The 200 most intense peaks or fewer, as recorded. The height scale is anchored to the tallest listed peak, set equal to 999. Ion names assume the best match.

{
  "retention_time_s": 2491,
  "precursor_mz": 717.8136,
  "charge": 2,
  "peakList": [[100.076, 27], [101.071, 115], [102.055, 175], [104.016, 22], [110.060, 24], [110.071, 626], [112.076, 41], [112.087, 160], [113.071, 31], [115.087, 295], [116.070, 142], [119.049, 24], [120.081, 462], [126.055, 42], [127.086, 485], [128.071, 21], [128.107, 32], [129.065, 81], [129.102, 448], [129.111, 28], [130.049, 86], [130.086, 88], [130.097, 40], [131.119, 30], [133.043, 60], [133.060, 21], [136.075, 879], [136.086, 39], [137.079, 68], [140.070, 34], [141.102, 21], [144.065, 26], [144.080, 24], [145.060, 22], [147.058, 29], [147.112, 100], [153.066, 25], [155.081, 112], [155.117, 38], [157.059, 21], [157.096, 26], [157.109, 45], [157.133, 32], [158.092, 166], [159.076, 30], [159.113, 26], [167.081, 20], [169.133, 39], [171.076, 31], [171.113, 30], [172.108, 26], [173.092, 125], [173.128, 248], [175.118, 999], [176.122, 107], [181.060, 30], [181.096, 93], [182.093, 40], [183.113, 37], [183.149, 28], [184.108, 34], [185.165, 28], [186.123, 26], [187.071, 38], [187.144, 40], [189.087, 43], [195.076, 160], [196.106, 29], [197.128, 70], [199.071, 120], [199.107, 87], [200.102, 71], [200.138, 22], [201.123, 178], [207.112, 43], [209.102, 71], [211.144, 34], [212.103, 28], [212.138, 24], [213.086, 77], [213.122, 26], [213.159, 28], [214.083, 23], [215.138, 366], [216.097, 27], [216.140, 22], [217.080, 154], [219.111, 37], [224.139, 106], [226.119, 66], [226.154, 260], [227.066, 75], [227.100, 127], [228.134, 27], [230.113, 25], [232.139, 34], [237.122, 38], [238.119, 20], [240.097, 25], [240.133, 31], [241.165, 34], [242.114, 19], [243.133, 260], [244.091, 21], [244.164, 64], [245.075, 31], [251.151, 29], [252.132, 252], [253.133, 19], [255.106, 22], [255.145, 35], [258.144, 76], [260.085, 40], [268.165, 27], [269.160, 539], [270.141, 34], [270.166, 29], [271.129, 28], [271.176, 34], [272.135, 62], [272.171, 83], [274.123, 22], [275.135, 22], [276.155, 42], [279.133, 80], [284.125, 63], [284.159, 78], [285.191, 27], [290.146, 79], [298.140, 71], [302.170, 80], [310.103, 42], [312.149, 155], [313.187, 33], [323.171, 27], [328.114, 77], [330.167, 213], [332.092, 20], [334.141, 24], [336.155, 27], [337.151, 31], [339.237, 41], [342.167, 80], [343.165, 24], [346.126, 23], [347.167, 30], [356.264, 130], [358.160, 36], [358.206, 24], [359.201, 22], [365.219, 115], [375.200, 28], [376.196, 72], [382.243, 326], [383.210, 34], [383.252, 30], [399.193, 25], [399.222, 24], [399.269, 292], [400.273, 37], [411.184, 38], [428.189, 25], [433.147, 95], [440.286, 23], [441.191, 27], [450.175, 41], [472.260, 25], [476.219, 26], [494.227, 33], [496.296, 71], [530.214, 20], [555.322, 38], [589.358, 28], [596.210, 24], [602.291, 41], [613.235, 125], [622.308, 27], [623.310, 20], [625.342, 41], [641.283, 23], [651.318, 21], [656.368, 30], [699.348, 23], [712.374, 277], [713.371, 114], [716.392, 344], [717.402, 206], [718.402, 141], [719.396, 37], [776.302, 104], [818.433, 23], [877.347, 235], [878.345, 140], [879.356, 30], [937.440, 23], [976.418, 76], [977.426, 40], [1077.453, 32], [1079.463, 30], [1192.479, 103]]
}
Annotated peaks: 175.118 is y1 | 290.146 is y2 | 450.175 is y3 | 613.235 is y4 | 776.302 is y5 | 877.347 is y6 | 976.418 is y7 | 1077.453 is y8 | 1192.479 is y9 | 243.133 is b2 | 358.160 is b3 | 157.109 is y1-H2O | 158.092 is y1-NH3 | 272.135 is y2-H2O | 433.147 is y3-NH3 | 596.210 is y4-NH3 | 215.138 is a2 | 330.167 is a3 | 284.159 is internal TVT-H2O | 302.170 is internal TVT | 328.114 is internal EDT-H2O | 346.126 is internal EDT | 102.055 is immonium E | 112.087 is immonium R-NH3 | 133.043 is immonium C(cam) | 136.075 is immonium Y | 137.079 is immonium Y M+1 | 176.122 is y1 M+1 | 216.140 is a2 M+1 | 878.345 is y6 M+1 | 879.356 is y6 M+2 | 977.426 is y7 M+1
Proposed sequence: LEDTVTYYC[+57.0215]N[+0.9840]R - 0.99
Monoisotopic mass: 1433.6133 Da
Error: -0.5 ppm
Order not fixed by the main ion series: L1-E2

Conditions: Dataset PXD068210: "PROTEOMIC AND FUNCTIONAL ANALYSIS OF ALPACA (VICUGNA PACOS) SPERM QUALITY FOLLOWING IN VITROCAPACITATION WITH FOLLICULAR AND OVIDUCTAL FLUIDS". The origin of the sample is Vicugna pacos. Sample conditions: material: follicular fluid; time: preovulatory (7-9 mm follicles). The protein sample was treated with trypsin for digestion. Instrument: Q Exactive (fragmentation by HCD).